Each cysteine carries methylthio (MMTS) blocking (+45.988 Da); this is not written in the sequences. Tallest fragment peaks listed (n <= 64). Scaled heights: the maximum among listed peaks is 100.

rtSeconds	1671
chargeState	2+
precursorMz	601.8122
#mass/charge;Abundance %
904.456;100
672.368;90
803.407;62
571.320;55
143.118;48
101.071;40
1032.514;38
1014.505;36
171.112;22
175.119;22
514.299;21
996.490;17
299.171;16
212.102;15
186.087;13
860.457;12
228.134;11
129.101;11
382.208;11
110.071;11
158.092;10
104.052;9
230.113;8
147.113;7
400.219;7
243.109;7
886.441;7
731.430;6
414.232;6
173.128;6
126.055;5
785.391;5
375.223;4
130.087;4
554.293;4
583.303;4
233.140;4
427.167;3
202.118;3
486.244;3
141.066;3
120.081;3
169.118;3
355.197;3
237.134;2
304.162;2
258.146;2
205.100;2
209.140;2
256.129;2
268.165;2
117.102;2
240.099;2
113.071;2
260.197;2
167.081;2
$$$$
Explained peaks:
* 175.12 = y1
* 304.16 = y2
* 514.30 = y4
* 571.32 = y5
* 672.37 = y6
* 803.41 = y7
* 904.46 = y8
* 1032.51 = y9
* 171.11 = b2
* 299.17 = b3
* 400.22 = b4
* 158.09 = y1-NH3
* 554.29 = y5-NH3
* 785.39 = y7-H2O
* 886.44 = y8-H2O
* 1014.51 = y9-H2O
* 382.21 = b4-H2O
* 143.12 = a2
* 202.12 = QT-CO internal
* 212.10 = QT-H2O internal
* 228.13 = VQ internal
* 230.11 = QT internal
* 256.13 = TGP internal
* 268.17 = GPL internal
* 101.07 = imm(Q)
* 104.05 = imm(M)
Match: AVQTMTGPLER (very strong, 99%)
Modified residues: none
Elemental formula: C50H87N15O17S
Theoretical neutral mass: 1201.6125 Da
Bond coverage: 8 of 10
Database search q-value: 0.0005
Precursor neutral mass: 1201.610 Da
Order taken from the database: A1-V2, P8-L9

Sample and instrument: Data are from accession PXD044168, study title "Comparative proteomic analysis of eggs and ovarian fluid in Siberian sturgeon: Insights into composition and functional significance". The biological source of the sample is Acipenser baerii. Proteolysis was carried out with trypsin. Analysis was carried out on Orbitrap Exploris 480.